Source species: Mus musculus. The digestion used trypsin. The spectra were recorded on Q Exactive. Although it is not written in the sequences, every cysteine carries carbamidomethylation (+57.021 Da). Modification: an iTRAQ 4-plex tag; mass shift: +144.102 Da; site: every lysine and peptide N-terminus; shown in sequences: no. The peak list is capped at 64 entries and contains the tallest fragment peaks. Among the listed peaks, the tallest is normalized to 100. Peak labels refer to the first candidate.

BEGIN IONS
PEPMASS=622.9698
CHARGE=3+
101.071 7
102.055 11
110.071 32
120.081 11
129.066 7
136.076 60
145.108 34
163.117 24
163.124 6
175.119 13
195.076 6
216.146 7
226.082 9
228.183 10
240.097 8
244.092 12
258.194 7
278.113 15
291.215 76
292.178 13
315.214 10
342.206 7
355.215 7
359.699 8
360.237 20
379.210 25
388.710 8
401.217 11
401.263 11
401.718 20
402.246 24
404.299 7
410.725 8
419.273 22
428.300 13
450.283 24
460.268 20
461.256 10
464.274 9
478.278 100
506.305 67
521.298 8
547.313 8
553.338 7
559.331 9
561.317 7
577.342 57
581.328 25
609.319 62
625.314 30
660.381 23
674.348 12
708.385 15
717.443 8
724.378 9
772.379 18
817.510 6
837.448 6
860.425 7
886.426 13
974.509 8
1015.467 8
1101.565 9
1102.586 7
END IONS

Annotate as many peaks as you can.
y1+ = 291.22; y2+ = 419.27; y3+ = 506.31; y4+ = 577.34; y5+ = 724.38; b1+ = 292.18; b2+ = 379.21; b3+ = 478.28; b4+ = 609.32; b5+ = 772.38; b6+ = 886.43; b7+ = 1015.47; y2-H2O+ = 401.26; y2-NH3+ = 402.25; y4-H2O+ = 559.33; y5-CH4SO+ = 660.38; b3-H2O+ = 460.27; a3+ = 450.28; a4+ = 581.33; internal-NE-H2O = 226.08; internal-NE = 244.09; internal-YN = 278.11; immonium Q = 101.07; immonium E = 102.06; immonium F = 120.08; immonium Y = 136.08; tag ion = 145.11

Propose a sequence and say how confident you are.
FSVMYNEQM[+15.9949]ASQK
Confidence: very high

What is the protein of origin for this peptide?
UbiE1 (Tmt1a, Q1XG79), residues 43 to 55.

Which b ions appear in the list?
b1, b2, b3, b4, b5, b6 and b7.